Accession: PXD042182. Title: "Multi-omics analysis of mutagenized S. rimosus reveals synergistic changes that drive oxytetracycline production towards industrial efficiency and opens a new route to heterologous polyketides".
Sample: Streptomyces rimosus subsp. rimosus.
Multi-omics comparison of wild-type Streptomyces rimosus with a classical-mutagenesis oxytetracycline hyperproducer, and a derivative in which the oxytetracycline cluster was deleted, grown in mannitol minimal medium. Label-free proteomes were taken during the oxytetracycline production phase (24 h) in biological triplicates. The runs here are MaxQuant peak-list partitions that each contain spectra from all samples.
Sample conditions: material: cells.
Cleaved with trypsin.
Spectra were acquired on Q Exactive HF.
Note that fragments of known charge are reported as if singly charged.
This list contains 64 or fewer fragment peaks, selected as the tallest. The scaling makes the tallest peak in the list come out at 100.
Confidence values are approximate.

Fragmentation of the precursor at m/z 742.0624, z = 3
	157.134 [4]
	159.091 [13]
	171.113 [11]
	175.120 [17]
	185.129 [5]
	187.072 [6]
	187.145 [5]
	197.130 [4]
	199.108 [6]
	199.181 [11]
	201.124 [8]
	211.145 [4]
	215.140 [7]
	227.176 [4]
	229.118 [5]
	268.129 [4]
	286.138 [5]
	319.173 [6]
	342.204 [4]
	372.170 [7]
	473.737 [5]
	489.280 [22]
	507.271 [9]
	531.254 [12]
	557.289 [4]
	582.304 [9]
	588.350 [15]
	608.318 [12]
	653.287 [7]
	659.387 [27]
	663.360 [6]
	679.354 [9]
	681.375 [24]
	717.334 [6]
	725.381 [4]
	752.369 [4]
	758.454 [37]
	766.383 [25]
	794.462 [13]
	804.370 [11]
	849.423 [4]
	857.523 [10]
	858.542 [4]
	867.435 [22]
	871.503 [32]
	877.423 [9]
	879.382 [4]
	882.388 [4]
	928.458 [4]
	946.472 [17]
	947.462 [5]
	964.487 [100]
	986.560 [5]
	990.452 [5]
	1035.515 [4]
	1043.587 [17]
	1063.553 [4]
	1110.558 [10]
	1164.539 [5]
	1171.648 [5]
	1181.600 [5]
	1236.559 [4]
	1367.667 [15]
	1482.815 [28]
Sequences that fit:
  HSFPLVLGSDGAGEVVAVGTGVR (99%)
PTMs: none | Elemental formula: C98H158N28O31 | Calculated mass: 2223.1648 Da | Mass error: +0.3 ppm | Taxon: Streptomyces rimosus | Order not fixed by the main ion series: H1-F3, P4-L5, G8-D10, G19-V22
Annotated peaks:
y_1: 175.120
y_5: 489.280
y_6: 588.350
y_7: 659.387
y_8: 758.454
y_9: 857.523
y_10: 986.560
y_11: 1043.587
y_13: 1171.648
b_3: 372.170
b_5: 582.304
b_6: 681.375
b_7: 794.462
b_11: 1110.558
b_12: 1181.600
b_14: 1367.667
b_6-H2O: 663.360